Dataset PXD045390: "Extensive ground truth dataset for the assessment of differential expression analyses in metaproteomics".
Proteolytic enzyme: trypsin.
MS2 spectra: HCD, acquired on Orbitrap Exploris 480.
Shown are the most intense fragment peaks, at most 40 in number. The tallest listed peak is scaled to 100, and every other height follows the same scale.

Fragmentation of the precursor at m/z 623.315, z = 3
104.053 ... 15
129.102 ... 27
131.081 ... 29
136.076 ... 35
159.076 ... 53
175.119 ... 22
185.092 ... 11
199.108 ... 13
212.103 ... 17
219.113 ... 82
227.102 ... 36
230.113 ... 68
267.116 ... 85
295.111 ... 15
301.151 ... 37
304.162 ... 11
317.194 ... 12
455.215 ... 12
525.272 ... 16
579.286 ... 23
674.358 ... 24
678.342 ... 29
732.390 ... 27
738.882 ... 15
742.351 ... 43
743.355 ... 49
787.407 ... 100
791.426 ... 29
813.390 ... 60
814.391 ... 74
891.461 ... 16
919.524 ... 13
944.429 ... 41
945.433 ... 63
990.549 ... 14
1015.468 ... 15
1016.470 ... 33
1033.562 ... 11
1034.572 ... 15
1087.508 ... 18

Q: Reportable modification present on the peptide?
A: No modification to report.

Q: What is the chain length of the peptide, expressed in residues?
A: 16 residues long.

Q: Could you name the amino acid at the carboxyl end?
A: R, that is, arginine.

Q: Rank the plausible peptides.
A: YMPEIDEAKLSESTVR 90%

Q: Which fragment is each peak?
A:
175.119 y1
678.342 y6
791.426 y7
919.524 y8
990.549 y9
674.358 y12²⁺
738.882 y13²⁺
787.407 y14²⁺
525.272 y14³⁺
295.111 b2
267.116 a2
455.215 int PEID
104.053 immonium M
136.076 immonium Y
Likely interfering peptide: SAAAMAYFDAAR [z=2] - b2 159.076, b3 230.113, b4 301.151, y3 317.194, y5 579.286, y6 742.351, y7 813.390, y8 944.429, y9 1015.468